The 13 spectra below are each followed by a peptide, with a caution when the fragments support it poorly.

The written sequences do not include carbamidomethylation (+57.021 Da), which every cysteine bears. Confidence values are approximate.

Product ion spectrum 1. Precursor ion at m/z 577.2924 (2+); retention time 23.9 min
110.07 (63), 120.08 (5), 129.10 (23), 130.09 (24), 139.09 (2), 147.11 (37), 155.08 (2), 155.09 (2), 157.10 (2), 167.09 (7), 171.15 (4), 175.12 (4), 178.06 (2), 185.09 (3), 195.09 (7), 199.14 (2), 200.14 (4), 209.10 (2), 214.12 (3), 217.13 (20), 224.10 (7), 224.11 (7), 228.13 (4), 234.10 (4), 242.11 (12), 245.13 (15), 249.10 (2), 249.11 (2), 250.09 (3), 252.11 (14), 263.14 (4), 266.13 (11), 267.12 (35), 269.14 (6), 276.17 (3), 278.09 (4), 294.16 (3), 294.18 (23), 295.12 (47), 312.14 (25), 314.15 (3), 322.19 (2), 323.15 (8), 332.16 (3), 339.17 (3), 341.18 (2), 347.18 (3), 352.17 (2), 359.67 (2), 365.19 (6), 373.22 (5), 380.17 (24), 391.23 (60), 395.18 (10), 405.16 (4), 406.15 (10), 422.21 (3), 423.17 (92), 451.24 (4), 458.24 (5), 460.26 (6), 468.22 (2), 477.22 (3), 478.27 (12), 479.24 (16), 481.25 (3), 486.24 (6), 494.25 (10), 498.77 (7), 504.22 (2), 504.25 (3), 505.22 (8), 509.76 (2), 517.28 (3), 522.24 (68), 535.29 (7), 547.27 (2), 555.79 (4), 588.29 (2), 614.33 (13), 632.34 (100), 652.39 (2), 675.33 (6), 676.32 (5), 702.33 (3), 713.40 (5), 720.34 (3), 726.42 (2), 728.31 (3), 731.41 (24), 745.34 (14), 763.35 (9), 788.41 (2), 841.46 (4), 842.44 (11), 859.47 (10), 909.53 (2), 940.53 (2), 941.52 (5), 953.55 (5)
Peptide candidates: {"[Carbamyl]-GGHQVPGSPFK": "99%"}
Cleavages seen: 9 of 10; Species: Homo sapiens; Residues whose order the peaks leave open: G1-G2
Assignments:
imm. H	110.07
imm. F	120.08
y1-H2O	129.10
y1-NH3	130.09
y1	147.11
internal PG	155.08
internal SP-CO	157.10
internal GH-CO	167.09
internal SP	185.09
internal GH	195.09
internal QV-CO	200.14
internal PF-CO	217.13
internal PGS-H2O	224.10
internal QV	228.13
internal PGS	242.11
internal PF	245.13
internal HQ	266.13
a3	267.12
y2-H2O	276.17
y2	294.18
b3	295.12
internal SPF-H2O	314.15
internal GHQ	323.15
internal SPF	332.16
internal PGSP	339.17
internal VPGS	341.18
internal HQV	365.19
y3-H2O	373.22
y3	391.23
a4	395.18
b4-H2O	405.16
b4-NH3	406.15
internal GHQV	422.21
b4	423.17
y4-H2O	460.26
y4	478.27
internal PGSPF	486.24
a5	494.25
y9++	498.77
b5-NH3	505.22
y5-H2O	517.28
b5	522.24
y5	535.29
y6-H2O	614.33
y6	632.34
b7	676.32
y7-H2O	713.40
y7	731.41
b8-H2O	745.34
b8	763.35
y8-H2O	841.46
y8-NH3	842.44
y8	859.47

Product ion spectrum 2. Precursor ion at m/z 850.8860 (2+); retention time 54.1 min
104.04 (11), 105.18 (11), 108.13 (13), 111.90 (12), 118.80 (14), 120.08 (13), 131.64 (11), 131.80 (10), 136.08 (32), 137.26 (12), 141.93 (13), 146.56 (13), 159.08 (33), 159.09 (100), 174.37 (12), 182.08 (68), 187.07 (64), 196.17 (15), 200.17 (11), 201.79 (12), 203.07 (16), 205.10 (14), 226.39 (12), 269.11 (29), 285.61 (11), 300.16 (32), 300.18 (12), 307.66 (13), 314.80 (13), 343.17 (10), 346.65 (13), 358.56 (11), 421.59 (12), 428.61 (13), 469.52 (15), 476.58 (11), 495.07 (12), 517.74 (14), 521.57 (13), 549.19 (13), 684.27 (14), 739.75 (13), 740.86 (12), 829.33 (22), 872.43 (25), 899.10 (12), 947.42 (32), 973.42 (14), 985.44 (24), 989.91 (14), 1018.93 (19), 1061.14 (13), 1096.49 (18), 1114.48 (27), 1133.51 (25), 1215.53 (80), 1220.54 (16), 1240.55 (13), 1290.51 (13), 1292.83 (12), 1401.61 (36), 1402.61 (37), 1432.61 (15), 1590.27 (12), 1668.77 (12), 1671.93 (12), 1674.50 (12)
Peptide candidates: {"DAIWTERPFNSDSY": "99%"}
Cleavages seen: 8 of 13; Species: Homo sapiens; Residues whose order the peaks leave open: D1-A2, P8-D12
Assignments:
imm. F	120.08
imm. Y	136.08
a2	159.08
imm. W	159.09
y1	182.08
b2	187.07
internal SD	203.07
y2	269.11
b3	300.16
y7	829.33
b7	872.43
y8	985.44
y9	1114.48
y10	1215.53
y11	1401.61
y11 isotope	1402.61

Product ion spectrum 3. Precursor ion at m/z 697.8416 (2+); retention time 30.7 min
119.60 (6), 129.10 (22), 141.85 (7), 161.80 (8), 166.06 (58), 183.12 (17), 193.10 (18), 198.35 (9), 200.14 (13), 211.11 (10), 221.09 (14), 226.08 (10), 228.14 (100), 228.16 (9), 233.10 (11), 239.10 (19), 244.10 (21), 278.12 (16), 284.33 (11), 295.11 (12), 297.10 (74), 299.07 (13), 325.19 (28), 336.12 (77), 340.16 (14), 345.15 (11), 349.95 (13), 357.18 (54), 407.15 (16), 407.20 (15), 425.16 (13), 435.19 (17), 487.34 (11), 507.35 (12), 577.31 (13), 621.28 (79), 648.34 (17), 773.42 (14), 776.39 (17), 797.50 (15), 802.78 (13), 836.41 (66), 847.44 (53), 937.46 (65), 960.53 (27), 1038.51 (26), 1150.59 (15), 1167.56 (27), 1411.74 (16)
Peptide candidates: {"INETTSKPVQMM[Oxidation]": "98%"}
Cleavages seen: 8 of 11; Species: Homo sapiens; Residues whose order the peaks leave open: I1-N2, S6-K7, P8-V9
Assignments:
y1	166.06
a2	200.14
b2-NH3	211.11
internal NE-H2O	226.08
b2	228.14
y2-CH4SO	233.10
internal NE	244.10
y2	297.10
internal PVQ	325.19
b3-NH3	340.16
b3	357.18
y3-H2O	407.15
y3	425.16
y5	621.28
y7	836.41
y8	937.46
y9	1038.51
y10	1167.56

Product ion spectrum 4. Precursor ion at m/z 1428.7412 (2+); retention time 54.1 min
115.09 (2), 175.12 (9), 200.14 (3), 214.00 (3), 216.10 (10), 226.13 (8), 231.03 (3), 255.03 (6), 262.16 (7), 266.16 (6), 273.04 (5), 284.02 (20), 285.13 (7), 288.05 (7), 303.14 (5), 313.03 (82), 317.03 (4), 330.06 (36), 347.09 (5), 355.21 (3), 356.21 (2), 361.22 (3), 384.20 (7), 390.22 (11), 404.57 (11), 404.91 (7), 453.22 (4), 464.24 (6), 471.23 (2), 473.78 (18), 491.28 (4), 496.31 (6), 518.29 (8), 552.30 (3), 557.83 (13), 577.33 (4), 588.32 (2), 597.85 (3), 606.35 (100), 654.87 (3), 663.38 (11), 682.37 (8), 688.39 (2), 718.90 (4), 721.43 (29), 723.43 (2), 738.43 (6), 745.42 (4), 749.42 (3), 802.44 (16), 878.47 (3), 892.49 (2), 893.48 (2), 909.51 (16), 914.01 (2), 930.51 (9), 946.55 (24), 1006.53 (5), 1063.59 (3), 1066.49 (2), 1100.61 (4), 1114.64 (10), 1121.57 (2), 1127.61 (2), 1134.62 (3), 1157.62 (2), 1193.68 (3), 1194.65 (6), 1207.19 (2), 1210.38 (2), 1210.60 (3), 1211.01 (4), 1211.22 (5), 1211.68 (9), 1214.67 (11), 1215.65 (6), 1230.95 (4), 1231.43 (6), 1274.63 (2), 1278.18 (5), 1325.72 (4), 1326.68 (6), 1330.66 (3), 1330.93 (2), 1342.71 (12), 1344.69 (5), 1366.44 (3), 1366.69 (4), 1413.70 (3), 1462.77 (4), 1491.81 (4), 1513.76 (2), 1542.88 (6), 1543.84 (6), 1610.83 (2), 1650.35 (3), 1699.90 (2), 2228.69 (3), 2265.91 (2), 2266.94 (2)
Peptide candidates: {"[Carbamyl]-PGLCPGPNVLLNQQNPPAPQPQHLAR": "60%", "ILCEEM[Oxidation]GAQHTALLLNTEVRWLSR": "5%"}
More than one sequence is compatible with the scan.
Assignments, taking the likeliest candidate:
y11-NH3	1194.65
y11	1211.68
y12	1325.72
b14-H2O	1513.76

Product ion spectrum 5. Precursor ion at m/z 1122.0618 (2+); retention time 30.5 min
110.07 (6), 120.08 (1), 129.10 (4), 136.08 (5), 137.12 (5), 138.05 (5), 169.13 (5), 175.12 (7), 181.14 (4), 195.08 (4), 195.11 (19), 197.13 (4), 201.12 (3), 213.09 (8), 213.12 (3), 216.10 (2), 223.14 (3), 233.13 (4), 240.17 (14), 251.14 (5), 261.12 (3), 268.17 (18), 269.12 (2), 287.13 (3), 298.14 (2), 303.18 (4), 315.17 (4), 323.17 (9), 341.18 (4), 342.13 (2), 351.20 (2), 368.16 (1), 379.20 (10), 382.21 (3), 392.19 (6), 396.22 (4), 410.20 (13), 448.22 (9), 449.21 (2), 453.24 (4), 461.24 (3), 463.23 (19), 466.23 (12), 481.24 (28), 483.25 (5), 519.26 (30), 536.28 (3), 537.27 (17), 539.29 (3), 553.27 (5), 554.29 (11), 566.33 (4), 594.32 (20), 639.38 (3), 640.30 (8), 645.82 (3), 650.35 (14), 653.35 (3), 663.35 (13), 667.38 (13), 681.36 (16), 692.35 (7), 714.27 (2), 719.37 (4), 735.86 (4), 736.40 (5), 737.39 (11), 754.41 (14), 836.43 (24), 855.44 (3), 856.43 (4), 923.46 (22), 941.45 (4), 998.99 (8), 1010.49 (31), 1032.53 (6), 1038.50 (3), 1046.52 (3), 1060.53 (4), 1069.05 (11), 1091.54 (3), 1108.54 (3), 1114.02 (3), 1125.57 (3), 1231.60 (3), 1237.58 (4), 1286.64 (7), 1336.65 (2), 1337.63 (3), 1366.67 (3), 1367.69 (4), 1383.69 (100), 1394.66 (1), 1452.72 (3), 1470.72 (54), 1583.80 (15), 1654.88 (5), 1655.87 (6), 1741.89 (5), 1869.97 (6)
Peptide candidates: {"[Acetyl]-M[Oxidation]LAQSALSPYLSSPVSSYQR": "90%"}
Cleavages seen: 11 of 19; Species: Homo sapiens; Residues whose order the peaks leave open: M1-A6, Y10-L11, P14-V15, S17-Y18
Assignments:
imm. Y	136.08
y1	175.12
internal AQS-H2O	269.12
internal AQS	287.13
y2	303.18
y3-NH3	449.21
internal LSPY	461.24
y4	553.27
y5	640.30
y12++	692.35
y13++	735.86
y7	836.43
y8	923.46
y9	1010.49
y11	1286.64
y12-NH3	1366.67
y12	1383.69
y13-H2O	1452.72
y13	1470.72
y14	1583.80

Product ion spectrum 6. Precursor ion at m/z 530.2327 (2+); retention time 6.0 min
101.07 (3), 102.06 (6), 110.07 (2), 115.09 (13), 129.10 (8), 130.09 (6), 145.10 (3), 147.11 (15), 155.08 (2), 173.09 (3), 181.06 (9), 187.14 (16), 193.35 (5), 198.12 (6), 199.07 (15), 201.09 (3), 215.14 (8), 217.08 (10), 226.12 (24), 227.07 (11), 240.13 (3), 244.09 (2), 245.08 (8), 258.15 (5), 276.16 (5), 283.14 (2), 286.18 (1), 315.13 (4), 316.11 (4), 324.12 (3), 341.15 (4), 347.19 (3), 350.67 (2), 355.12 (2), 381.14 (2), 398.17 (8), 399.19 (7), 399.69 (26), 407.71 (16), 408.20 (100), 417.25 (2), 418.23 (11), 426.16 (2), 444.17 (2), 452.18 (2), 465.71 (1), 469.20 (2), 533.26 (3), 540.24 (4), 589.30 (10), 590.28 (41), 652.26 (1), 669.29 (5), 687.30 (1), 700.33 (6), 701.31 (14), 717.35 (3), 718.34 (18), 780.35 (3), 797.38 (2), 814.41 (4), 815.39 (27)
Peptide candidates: {"EDPQGDAAQ[Deamidated]K": "99%"}
Cleavages seen: 9 of 9; Species: Homo sapiens; Residues whose order the peaks leave open: none
Assignments:
imm. Q	101.07
a1	102.06
y1-H2O	129.10
y1-NH3	130.09
y1	147.11
internal AQ[Deamidated]-CO	173.09
internal PQ-CO	198.12
internal AQ[Deamidated]	201.09
a2	217.08
internal PQ	226.12
b2-H2O	227.07
internal GDA	244.09
b2	245.08
y2-H2O	258.15
y2	276.16
internal PQG	283.14
internal GDAA	315.13
b3-H2O	324.12
internal DPQ	341.15
y3	347.19
y7-H2O++	350.67
internal DPQG	398.17
y8-H2O++	399.19
y8-NH3++	399.69
y8++	408.20
y4	418.23
b4-H2O	452.18
y9++	465.71
internal PQGDA	469.20
y5	533.26
internal PQGDAA	540.24
y6	590.28
y7-H2O	700.33
y7-NH3	701.31
y7	718.34
y8-H2O	797.38
y8	815.39

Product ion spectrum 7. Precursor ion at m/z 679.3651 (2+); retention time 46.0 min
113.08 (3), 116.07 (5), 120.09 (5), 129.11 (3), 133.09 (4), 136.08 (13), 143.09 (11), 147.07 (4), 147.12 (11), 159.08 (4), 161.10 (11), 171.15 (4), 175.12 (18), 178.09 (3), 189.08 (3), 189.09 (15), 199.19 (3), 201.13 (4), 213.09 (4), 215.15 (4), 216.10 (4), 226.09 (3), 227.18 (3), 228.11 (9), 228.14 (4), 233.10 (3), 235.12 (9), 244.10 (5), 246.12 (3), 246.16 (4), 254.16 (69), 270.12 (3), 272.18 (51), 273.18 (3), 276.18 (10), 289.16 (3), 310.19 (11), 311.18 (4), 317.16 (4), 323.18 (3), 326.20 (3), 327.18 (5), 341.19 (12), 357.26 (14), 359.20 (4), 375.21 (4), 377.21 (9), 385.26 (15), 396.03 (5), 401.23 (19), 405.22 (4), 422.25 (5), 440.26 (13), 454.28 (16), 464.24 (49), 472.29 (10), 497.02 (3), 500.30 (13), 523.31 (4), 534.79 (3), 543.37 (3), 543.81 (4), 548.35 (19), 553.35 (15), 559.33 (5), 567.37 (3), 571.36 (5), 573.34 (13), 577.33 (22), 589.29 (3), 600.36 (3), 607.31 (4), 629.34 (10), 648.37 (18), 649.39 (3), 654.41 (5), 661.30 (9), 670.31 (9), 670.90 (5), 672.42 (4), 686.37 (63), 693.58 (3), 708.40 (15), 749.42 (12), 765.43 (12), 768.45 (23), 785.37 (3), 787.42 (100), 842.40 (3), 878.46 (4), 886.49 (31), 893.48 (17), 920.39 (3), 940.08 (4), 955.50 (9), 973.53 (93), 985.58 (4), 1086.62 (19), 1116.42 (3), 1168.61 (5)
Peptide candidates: {"GTLLSVTGEVEPR": "60%"}
Assignments:
y10-H2O++	534.79
y9-H2O	955.50

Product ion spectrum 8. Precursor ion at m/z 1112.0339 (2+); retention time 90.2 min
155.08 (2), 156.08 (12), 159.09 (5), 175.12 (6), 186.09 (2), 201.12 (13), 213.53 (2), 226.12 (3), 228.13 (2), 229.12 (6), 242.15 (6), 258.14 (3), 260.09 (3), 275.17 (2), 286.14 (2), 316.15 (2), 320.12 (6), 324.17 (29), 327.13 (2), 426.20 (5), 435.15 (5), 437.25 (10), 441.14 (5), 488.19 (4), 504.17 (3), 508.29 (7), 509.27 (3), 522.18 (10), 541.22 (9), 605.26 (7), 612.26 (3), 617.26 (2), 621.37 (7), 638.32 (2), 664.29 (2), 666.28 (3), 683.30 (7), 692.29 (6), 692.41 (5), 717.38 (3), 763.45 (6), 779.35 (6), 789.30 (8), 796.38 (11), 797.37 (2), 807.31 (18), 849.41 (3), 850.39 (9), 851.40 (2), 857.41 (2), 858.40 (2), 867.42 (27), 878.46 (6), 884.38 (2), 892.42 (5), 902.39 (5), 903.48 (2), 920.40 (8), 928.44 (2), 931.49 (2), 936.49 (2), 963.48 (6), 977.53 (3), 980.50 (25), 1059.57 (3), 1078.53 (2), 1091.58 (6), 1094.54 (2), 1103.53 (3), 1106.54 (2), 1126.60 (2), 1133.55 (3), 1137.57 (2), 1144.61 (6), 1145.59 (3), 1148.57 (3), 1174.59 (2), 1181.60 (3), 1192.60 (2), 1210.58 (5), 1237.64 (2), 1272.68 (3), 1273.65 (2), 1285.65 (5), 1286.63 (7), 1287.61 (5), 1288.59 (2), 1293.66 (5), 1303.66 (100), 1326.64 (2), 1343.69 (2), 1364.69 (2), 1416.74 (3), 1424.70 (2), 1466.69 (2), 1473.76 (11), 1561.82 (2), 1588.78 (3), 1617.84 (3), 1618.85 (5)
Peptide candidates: {"N[Deamidated]ISDGFDGIPDNVDAALALPAH": "99%"}
Cleavages seen: 17 of 21; Species: Homo sapiens; Residues whose order the peaks leave open: N1-I2, D4-G5, P10-D11, P20-A21
Assignments:
y1	156.08
a2	201.12
b2	229.12
internal SDG	260.09
internal DGI	286.14
b3	316.15
internal DGF	320.12
y3	324.17
internal PDN	327.13
internal PDNV	426.20
internal DGFD	435.15
y4	437.25
b5	488.19
y5	508.29
internal PDNVD	541.22
internal PDNVDA	612.26
b6-H2O	617.26
y6	621.37
y7	692.41
y8	763.45
b8-H2O	789.30
b8	807.31
y9	878.46
b9-H2O	902.39
b9	920.40
y10	977.53
y11	1091.58
precursor-NH3++	1103.53
y13-H2O	1285.65
y13-NH3	1286.63
y13	1303.66
y14	1416.74
y15	1473.76
y16	1588.78

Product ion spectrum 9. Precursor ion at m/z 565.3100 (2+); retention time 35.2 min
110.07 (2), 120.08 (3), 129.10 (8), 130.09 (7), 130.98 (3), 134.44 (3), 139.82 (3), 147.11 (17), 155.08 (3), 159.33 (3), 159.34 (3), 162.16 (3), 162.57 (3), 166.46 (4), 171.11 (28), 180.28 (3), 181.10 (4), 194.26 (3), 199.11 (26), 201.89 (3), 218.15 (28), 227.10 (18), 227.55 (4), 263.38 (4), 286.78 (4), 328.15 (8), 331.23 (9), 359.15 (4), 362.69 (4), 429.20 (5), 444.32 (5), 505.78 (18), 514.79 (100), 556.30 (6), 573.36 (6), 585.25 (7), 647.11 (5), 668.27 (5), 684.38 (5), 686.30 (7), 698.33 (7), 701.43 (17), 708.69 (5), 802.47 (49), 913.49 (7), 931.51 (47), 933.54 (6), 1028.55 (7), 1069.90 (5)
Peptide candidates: {"TPETQELLAK": "99%"}
Cleavages seen: 9 of 9; Species: Homo sapiens; Residues whose order the peaks leave open: none
Assignments:
y1-H2O	129.10
y1-NH3	130.09
y1	147.11
a2	171.11
b2-H2O	181.10
b2	199.11
y2	218.15
internal PE	227.10
b3	328.15
y3	331.23
b4	429.20
y4	444.32
y9-H2O++	505.78
y9++	514.79
precursor-H2O++	556.30
y5	573.36
internal PETQE	585.25
y6-NH3	684.38
b6	686.30
y6	701.43
y7	802.47
y8-H2O	913.49
y8	931.51
y9	1028.55

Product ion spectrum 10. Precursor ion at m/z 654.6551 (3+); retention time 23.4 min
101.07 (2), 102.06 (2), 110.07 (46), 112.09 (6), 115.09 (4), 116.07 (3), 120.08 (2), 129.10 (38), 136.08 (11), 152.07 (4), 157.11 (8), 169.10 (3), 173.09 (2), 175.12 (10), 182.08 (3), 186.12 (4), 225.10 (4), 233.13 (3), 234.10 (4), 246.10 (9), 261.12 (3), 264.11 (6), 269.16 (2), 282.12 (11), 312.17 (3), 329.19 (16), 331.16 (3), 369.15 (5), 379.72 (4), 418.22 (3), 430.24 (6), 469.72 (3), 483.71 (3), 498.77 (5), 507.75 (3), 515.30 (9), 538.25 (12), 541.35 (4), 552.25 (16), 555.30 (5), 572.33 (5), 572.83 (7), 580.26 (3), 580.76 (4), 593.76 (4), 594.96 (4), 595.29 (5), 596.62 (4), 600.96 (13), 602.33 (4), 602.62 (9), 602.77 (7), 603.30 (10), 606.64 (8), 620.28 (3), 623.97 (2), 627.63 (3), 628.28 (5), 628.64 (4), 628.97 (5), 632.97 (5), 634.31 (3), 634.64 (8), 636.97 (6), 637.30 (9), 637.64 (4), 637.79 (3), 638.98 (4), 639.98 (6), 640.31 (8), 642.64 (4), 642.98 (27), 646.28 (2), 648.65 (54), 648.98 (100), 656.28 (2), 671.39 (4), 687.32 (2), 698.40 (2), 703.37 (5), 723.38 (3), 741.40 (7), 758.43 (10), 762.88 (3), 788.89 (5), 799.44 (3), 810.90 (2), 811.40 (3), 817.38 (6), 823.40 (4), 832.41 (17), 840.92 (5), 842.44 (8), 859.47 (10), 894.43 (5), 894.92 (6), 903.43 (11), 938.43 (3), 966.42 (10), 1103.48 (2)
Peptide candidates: {"GSHSMRYFHTSVSRPGR": "99%"}
Cleavages seen: 10 of 16; Residues whose order the peaks leave open: G1-S2, M5-F8, S13-R14, P15-G16
Assignments:
imm. H	110.07
imm. R-NH3	112.09
imm. F	120.08
imm. Y	136.08
y1-H2O	157.11
y1	175.12
internal SH	225.10
b3-H2O	264.11
b3	282.12
y3-NH3	312.17
y3	329.19
b4	369.15
y7++	379.72
y8++	430.24
b8++	483.71
y9++	498.77
internal SMRY	538.25
b9++	552.25
y5-NH3	555.30
y5	572.33
b10-H2O++	593.76
b10++	602.77
y15+++	606.64
b11++	646.28
precursor-H2O+++	648.65
precursor-NH3+++	648.98
y6	671.39
y12-NH3++	723.38
y7-NH3	741.40
y7	758.43
y13-NH3++	788.89
b14++	817.38
y14-NH3++	832.41
y14++	840.92
y8-NH3	842.44
y8	859.47
b16++	894.43
a8	938.43
b8	966.42
b9	1103.48

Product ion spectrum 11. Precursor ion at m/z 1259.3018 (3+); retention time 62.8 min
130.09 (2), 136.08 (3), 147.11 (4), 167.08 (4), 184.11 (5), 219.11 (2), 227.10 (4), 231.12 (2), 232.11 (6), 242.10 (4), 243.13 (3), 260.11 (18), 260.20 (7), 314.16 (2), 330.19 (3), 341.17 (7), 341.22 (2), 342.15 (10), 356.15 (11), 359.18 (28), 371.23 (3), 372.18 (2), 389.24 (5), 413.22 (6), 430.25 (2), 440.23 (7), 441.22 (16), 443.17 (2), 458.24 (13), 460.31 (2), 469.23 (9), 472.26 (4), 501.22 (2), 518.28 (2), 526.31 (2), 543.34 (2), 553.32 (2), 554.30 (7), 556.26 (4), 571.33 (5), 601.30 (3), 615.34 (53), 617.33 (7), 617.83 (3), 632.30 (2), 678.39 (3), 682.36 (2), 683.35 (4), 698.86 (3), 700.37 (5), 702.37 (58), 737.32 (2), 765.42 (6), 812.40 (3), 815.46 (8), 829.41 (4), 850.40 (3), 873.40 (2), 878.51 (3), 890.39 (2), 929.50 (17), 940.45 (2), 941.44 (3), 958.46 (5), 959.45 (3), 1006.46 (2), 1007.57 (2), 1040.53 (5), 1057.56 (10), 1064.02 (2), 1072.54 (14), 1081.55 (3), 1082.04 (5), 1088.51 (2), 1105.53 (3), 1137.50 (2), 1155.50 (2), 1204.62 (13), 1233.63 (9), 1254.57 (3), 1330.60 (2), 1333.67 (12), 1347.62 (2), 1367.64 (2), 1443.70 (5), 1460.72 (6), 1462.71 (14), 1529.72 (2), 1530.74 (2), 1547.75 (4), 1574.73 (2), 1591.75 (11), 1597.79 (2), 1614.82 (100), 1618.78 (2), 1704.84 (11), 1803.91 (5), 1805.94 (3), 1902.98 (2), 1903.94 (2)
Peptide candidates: {"[Carbamyl]-TDNAAIIMKVDKDRQMVVLEEEFQNISPEELK": "98%"}
Cleavages seen: 17 of 31; Species: Homo sapiens; Residues whose order the peaks leave open: T1-R14, Q15-M16
Assignments:
y1-NH3	130.09
y1	147.11
internal PE	227.10
internal MV	231.12
internal QM-CO	232.11
internal LE	243.13
internal QM	260.11
y2	260.20
internal MVV	330.19
internal PEE	356.15
internal QMV	359.18
y3-H2O	371.23
internal LEE	372.18
y3	389.24
internal QMVV	458.24
internal PEEL	469.23
internal LEEE	501.22
y4	518.28
y5	615.34
y6	702.37
y7	815.46
y8	929.50
y9-NH3	1040.53
y9	1057.56
y18-H2O++	1072.54
y18++	1081.55
y18++ isotope	1082.04
y10	1204.62
y11	1333.67
y12	1462.71
y13-NH3	1574.73
y13	1591.75
b14-NH3	1597.79
y14	1704.84
y15	1803.91
y16	1902.98

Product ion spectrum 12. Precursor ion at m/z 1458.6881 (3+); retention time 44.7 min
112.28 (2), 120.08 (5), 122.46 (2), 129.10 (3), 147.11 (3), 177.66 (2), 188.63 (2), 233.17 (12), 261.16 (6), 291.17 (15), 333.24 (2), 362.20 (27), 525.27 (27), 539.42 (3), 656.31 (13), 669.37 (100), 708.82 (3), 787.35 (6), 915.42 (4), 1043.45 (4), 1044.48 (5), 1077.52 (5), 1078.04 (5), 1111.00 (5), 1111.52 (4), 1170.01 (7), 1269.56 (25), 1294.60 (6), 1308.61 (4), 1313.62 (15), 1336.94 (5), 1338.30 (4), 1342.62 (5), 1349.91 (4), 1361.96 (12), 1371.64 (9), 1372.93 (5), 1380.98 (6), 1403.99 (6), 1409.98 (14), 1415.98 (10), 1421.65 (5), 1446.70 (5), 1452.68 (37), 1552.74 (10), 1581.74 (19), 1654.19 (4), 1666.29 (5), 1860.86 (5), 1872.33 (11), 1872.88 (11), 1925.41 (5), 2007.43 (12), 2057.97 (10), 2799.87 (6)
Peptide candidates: {"[Acetyl]-SYKYVHDDGRVSYPLCFIFSSPVGCKPEQQMMYAGSK": "90%"}
Cleavages seen: 9 of 36; Species: Homo sapiens; Residues whose order the peaks leave open: S1-K26, P27-E28, G35-S36
Assignments:
imm. F	120.08
y1-H2O	129.10
y1	147.11
y3	291.17
y4	362.20
y5	525.27
y6	656.31
y7	787.35
y8	915.42
y11	1269.56
b23-H2O++	1371.64
precursor-H2O+++	1452.68
b28++	1666.29
b32++	1925.41

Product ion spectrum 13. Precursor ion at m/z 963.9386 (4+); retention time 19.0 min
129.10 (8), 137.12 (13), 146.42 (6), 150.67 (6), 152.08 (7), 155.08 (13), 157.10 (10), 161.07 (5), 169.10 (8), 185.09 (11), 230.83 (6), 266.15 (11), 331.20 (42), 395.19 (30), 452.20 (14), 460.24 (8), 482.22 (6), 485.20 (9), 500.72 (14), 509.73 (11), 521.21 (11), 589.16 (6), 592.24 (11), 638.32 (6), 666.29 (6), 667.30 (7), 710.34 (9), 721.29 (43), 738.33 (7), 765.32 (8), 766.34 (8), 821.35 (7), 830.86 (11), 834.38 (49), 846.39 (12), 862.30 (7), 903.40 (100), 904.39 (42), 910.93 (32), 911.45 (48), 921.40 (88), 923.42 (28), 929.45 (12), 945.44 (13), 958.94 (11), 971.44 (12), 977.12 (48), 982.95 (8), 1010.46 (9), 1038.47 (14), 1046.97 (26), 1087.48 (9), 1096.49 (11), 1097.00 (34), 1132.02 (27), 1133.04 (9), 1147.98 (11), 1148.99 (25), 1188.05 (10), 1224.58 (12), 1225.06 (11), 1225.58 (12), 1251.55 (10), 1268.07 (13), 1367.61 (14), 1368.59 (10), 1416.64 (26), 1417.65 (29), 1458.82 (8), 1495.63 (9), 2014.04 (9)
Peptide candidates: {"[Acetyl]-EQSHAEISPPAESGQAVEECKEEGEEKQEKEPSK": "90%"}
Cleavages seen: 11 of 33; Species: Homo sapiens; Residues whose order the peaks leave open: E1-S8, P10-E12, G14-Q15, E19-E22, E23-K30, P32-K34
Assignments:
y1-H2O	129.10
y3-H2O++	157.10
internal PPA	266.15
y3	331.20
internal PPAE	395.19
y4	460.24
internal PPAES	482.22
b18++	945.44
y26+++	977.12
y17-NH3++	1038.47
y17++	1046.97
y18-H2O++	1087.48
y18++	1096.49
y19++	1132.02
y21++	1224.58
y22++	1268.07
y25++	1416.64
y12	1417.65
b27-H2O++	1495.63

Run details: Biological source: Homo sapiens. Precursors were fragmented using HCD.